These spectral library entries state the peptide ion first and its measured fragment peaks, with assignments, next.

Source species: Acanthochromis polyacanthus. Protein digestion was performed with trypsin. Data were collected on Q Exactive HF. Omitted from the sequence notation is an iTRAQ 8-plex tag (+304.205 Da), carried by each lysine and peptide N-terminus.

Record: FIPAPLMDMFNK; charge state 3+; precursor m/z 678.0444
1191.675; 1
1189.659; 8 [b8]
1089.540; 2 [y6]
1074.628; 1 [b7]
958.490; 7 [y5]
944.582; 4
943.591; 9 [b6]
941.454; 2 [y5-NH3]
915.591; 3 [a6]
843.463; 5 [y4]
733.450; 55 [b4]
732.444; 1
712.426; 18 [y3]
705.457; 6 [a4]
695.394; 1 [y3-NH3]
662.417; 2 [b3]
625.297; 9 [internal PAPLMD]
576.328; 2
565.360; 100 [b2]
564.363; 6
548.334; 4 [y2-NH3]
537.367; 10 [a2]
457.211; 30 [internal PLMD]
452.275; 50 [b1]
451.317; 24 [y1]
424.283; 8 [a1]
388.282; 4
379.234; 2 [internal IPAP]
378.117; 1
351.238; 2
342.184; 2 [internal PLM]
330.148; 5
305.209; 12 [whole tag]
266.150; 2 [internal PAP]
251.121; 6
247.074; 10 [internal MD]
223.200; 7
221.194; 6
219.193; 18
219.079; 6 [internal MD-CO]
211.144; 22 [internal IP]
205.190; 8
203.184; 5
201.183; 25
188.111; 1
183.149; 21 [internal IP-CO]
171.075; 1
169.097; 7 [internal PA]
161.110; 2
159.103; 1
149.116; 4
147.109; 9
145.110; 11
143.100; 12
141.103; 9 [internal PA-CO]
141.092; 4
139.087; 7
136.076; 2
133.085; 1
129.102; 1
104.053; 30 [Imm-M]
103.055; 1
103.039; 2
Conf.: 0.99